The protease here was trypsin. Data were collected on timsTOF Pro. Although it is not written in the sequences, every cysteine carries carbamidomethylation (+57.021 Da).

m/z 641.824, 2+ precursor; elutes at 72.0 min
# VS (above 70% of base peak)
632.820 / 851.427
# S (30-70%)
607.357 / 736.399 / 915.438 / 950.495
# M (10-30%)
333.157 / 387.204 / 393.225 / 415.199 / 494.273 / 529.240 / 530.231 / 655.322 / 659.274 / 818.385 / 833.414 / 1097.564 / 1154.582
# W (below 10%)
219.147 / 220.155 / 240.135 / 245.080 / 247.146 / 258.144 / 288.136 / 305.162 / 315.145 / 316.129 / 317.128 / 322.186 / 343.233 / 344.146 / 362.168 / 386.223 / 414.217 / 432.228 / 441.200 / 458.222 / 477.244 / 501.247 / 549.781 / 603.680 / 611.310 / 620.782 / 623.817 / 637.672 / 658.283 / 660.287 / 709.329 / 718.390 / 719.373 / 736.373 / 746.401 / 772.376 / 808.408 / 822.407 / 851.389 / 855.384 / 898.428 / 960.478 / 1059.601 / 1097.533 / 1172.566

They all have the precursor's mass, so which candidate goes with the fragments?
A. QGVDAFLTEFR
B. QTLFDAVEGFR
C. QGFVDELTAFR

Chosen: C (QGFVDELTAFR). How many b and y ions does each candidate match? 3 for A, 2 for B and 11 for C.

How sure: 99%
Ions assigned: 322.186 -> y2, 393.225 -> y3, 494.273 -> y4, 607.357 -> y5, 736.399 -> y6, 851.427 -> y7, 950.495 -> y8, 1097.564 -> y9, 1154.582 -> y10, 333.157 -> b3, 432.228 -> b4, 477.244 -> y4-NH3, 718.390 -> y6-H2O, 719.373 -> y6-NH3, 833.414 -> y7-H2O, 315.145 -> b3-H2O, 316.129 -> b3-NH3, 414.217 -> b4-H2O, 415.199 -> b4-NH3, 529.240 -> b5-H2O, 530.231 -> b5-NH3, 658.283 -> b6-H2O, 659.274 -> b6-NH3, 305.162 -> a3, 632.820 -> prec-H2O²⁺, 247.146 -> int. FV, 344.146 -> int. VDE